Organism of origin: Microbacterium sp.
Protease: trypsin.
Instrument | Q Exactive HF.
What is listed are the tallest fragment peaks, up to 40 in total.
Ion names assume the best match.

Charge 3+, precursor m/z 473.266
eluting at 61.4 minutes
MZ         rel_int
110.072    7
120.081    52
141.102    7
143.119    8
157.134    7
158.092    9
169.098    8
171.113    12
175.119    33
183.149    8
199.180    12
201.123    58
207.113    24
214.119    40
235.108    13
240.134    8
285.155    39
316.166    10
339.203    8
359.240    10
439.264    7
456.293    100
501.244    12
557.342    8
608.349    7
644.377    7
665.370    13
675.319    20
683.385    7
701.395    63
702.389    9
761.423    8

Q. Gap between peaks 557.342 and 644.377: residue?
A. The step is 87.035; serine (S) has residue mass 87.032 and matches it.

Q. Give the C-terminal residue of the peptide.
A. R, arginine.

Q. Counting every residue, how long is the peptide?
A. Residues: 14.

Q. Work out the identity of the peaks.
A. 175.12 = y1 +R, 359.24 = y3 +IA, 456.29 = y4 +P, 557.34 = y5 +T, 644.38 = y6 +S, 701.40 = y7 +G, 214.12 = b2 +VN, 285.16 = b3 +A, 158.09 = y1-NH3, 439.26 = y4-NH3, 683.39 = y7-H2O, 143.12 = internal-AV-CO, 171.11 = internal-AV, 207.11 = internal-SF-CO, 235.11 = internal-SF, 120.08 = immonium F

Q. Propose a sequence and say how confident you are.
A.
1) VNAVSFVGSTPIAR [0.99]

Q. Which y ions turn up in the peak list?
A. y1, y3, y4, y5, y6 and y7.

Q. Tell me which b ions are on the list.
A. b2 and b3.

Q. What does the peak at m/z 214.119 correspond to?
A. Assignment for m/z 214.119: b2, i.e. the first 2 residues (VN), charge 1+.